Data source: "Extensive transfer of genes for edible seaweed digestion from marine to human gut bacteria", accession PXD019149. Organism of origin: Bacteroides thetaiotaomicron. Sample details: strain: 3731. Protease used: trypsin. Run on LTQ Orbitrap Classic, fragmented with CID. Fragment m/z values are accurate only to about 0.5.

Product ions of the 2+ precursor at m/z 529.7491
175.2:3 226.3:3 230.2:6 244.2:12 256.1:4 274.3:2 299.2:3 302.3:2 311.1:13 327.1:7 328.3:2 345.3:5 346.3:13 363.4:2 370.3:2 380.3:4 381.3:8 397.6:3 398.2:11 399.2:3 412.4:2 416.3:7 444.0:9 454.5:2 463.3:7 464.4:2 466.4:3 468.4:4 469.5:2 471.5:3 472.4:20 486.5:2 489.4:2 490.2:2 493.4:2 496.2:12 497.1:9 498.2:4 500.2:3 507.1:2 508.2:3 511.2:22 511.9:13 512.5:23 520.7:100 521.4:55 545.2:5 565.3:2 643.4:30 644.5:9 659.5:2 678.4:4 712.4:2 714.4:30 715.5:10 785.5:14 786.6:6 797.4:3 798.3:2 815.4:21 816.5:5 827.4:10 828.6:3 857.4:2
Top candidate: N[Deamidated]GTAAFDHPK, probability 98%
Calculated monoisotopic mass: 1057.4829 Da | Mass error: +0.7 ppm | Cleavages seen: 8 of 9 | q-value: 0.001 | Neutral mass: 1057.484 Da | Order not shown by the fragments: P9-K10
Marked peaks:
244.2  y2
256.1  b3-H2O
274.3  b3
327.1  b4-H2O
345.3  b4
381.3  y3
398.2  b5-H2O
416.3  b5
444.0  y8 2+
472.4  y9 2+
496.2  y4
520.7  precursor-H2O 2+
545.2  b6-H2O
643.4  y5
644.5  y5 13C
678.4  b7
714.4  y6
715.5  y6 13C
785.5  y7
786.6  y7 13C
797.4  b8-H2O
815.4  b8
816.5  b8 13C